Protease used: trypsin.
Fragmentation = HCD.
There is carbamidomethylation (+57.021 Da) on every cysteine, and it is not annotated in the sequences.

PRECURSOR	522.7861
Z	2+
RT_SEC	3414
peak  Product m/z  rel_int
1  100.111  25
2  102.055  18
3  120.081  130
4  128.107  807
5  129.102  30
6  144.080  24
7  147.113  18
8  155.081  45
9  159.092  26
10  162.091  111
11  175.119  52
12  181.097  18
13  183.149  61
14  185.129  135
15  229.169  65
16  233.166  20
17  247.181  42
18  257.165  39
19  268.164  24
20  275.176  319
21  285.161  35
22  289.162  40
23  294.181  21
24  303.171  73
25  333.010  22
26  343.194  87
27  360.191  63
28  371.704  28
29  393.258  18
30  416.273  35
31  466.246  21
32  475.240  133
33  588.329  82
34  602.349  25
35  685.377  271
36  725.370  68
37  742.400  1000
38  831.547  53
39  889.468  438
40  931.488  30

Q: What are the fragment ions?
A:
ion	m/z
y_1	175.119
y_2	289.162
y_3	475.240
y_4	588.329
y_5	685.377
y_5++	343.194
y_6	742.400
y_6++	371.704
y_7	889.468
b_2	303.171
b_3	360.191
y_6-NH3	725.370
b_2-H2O	285.161
a_1	128.107
a_2	275.176
int GP	155.081
int GPI	268.164
immonium F	120.081
immonium W	159.092

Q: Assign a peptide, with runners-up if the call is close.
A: [Acetyl]-IFGPIWNR
ID confidence: near certain
Alternative assignments: nothing close

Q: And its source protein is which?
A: Glucose-6-phosphate 1-dehydrogenase (G6PD, P11413), residues 220 to 227.